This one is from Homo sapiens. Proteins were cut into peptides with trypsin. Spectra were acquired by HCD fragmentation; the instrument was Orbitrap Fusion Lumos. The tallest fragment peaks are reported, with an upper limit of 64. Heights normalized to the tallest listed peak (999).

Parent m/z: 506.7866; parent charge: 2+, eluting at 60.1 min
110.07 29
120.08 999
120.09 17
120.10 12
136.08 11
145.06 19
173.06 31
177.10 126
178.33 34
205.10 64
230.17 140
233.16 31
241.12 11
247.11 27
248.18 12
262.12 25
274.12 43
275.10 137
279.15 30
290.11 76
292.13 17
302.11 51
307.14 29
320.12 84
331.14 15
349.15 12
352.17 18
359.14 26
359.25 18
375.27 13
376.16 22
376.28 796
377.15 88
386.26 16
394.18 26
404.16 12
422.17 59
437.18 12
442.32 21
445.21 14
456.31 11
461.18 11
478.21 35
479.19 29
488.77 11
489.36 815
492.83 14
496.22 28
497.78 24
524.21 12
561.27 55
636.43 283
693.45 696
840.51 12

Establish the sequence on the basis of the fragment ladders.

The precursor m/z of 506.7866 at charge 2+ translates to a neutral mass of 1011.559 Da.

y ions read from the C-terminal end; the starting point is water plus a proton (19.018):
y1 376.28: +357.26 = K(+229.16)
y2 489.36: +113.08 = L/I
y3 636.43: +147.07 = F
y4 693.45: +57.02 = G
y5 840.51: +147.06 = F
Last y ion to MH+: 172.06 = possibly D + G (order not shown)

The b series goes from the N-terminus, and its starting value is a proton (1.007):
b2 173.06: +172.05 = possibly D + G (order not shown)
b3 320.12: +147.06 = F
b4 377.15: +57.03 = G
b5 524.21: +147.06 = F
(MH+ - H2O) less the final b ion: 470.35 = possibly K(+229.16) + L/I (order not shown)

These singly charged ions give only part of the sequence: <172.05>FGFLK[TMT6plex]. L stands for leucine or isoleucine, which have the same mass.

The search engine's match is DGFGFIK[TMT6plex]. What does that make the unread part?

172.05: DG, 172.048 by calculation
Calculated mass 1011.559 Da; observed 1011.559 Da.

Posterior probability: 95%
Labelled peaks: 120.08 imm F | 145.06 a2 | 173.06 b2 | 177.10 int GF-CO | 205.10 int GF | 230.17 tag ion | 262.12 int GFG | 292.13 a3 | 302.11 b3-H2O | 320.12 b3 | 349.15 a4 | 352.17 int FGF | 359.14 b4-H2O | 359.25 y1-NH3 | 376.28 y1 | 377.15 b4 | 489.36 y2 | 496.22 a5 | 497.78 precursor-H2O²⁺ | 524.21 b5 | 636.43 y3 | 693.45 y4 | 840.51 y5